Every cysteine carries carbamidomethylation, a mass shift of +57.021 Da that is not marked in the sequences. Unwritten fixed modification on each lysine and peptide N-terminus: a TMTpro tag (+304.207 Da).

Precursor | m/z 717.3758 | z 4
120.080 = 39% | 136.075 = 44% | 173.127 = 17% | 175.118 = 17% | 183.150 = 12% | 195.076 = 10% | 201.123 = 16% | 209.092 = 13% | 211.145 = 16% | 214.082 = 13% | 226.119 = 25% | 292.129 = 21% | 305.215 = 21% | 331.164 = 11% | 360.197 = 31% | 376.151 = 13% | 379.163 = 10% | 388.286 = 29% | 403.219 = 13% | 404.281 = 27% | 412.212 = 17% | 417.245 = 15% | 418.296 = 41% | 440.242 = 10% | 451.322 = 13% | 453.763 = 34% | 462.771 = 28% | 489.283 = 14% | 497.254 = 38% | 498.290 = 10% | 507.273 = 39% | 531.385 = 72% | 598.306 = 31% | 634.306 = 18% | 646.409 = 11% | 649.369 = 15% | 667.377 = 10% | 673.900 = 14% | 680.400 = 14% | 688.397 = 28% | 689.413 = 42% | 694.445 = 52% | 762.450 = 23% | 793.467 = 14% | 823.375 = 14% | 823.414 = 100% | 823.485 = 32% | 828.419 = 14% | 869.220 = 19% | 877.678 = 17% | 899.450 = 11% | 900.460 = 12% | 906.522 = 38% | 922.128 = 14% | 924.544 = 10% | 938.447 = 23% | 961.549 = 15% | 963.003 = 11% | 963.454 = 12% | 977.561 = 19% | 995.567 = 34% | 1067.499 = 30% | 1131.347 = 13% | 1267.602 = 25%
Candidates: {"LLYETALLSSGFSLEDPQTHANR": "99%"}
Chemical formula: C121[13C]7H201N31[15N]2O41
Calculated monoisotopic mass: 2865.4833 Da
Error: -3.2 ppm
Intensity explained: 58%
Bond coverage: 15 of 22
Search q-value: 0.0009
Source protein: Heat shock protein HSP 90-alpha (HSP90AA1, P07900)
Protein's organism: Homo sapiens
Precursor neutral mass: 2865.474 Da
Residues the ladder does not order: S9-F12, S13-L14, P17-Q18, A21-N22
Peaks accounted for: imm F at 120.08; imm Y at 136.08; int(LS-CO) at 173.13; y_1 at 175.12; int(LS) at 201.12; int(PQ) at 226.12; int(SGF) at 292.13; whole tag at 305.22; y_3 at 360.20; int(SSGF) at 379.16; y_7++ at 412.21; b_1 at 418.30; y_4 at 497.25; b_2 at 531.39; y_5 at 598.31; y_11++ at 634.31; b_3 at 694.45; y_15++ at 823.38; y_7 at 823.41; b_4 at 823.49; b_5-H2O at 906.52; b_5 at 924.54; y_8 at 938.45; y_18-NH3++ at 963.45; b_6-H2O at 977.56; b_6 at 995.57; y_9 at 1067.50; y_11 at 1267.60

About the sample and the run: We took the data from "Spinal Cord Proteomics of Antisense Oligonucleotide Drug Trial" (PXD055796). The sample material stems from Homo sapiens. Recorded for this sample: run type: fraction series; material: spinal cord tissue; extract: high-pH reversed-phase peptide fraction; fraction: 05. The digestion used trypsin. Mass spectrometer: Orbitrap Astral. Fragmentation method: HCD.